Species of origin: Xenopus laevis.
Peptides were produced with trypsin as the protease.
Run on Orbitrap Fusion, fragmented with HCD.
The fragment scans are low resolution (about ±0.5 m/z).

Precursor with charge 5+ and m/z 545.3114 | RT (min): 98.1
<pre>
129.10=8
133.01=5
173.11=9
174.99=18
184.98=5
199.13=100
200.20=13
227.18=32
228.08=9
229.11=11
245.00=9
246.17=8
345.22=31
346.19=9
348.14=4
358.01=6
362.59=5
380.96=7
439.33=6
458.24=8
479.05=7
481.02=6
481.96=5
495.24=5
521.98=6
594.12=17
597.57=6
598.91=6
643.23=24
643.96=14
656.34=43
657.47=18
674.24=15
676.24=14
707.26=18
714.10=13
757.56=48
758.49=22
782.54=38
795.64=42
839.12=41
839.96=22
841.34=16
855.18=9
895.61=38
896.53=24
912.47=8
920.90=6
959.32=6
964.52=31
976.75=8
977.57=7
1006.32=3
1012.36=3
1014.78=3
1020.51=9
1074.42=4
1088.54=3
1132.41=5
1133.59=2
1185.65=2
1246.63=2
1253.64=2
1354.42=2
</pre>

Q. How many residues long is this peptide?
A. 24 residues in total.

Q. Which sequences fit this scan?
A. LIILDEVHLLHDDRGPVLESLVAR
How sure: secure

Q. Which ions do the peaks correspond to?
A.
ion	m/z
y1	174.99
y3	345.22
y3++	173.11
y4	458.24
y6	674.24
y11++	598.91
y12++	656.34
y13++	714.10
y14++	782.54
y14+++	521.98
y15++	839.12
y16++	895.61
y16+++	597.57
y17++	964.52
y17+++	643.23
y18+++	676.24
y20+++	757.56
b2	227.18
y2-NH3	229.11
a2	199.13